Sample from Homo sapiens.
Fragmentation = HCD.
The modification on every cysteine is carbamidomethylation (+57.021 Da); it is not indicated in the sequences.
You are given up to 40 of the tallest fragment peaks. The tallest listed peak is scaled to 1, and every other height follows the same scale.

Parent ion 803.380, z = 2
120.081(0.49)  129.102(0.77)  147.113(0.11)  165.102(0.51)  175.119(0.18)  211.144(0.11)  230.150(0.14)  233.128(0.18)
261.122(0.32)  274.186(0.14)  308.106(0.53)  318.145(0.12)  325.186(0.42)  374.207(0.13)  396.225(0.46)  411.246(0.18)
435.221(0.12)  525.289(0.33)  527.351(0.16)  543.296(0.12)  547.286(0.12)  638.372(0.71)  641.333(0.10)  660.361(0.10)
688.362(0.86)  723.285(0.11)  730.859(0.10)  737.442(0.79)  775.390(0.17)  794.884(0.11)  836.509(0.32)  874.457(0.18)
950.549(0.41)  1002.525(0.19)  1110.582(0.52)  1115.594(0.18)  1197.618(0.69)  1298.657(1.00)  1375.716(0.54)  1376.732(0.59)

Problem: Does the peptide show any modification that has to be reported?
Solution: No modification to report.

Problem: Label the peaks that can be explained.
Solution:
1298.657 → y11
737.442 → y6
638.372 → y5
1197.618 → y10
308.106 → b2
1110.582 → y9
120.081 → imm. F
950.549 → y8
525.289 → y4
836.509 → y7
175.119 → y1
411.246 → y3
274.186 → y2
547.286 → y9-NH3++

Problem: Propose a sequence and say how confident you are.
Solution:
1. FCTSCNVVLNHVR: probable

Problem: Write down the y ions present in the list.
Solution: y1, y2, y3, y4, y5, y6, y7, y8, y9, y10 and y11.

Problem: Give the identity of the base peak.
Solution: What appears at m/z 1298.657 is y11, namely the last 11 residues (TSCNVVLNHVR), charge 1+.

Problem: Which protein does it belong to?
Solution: CGG triplet repeat-binding protein 1 (CGGBP1, Q9UFW8), residues 42 to 54.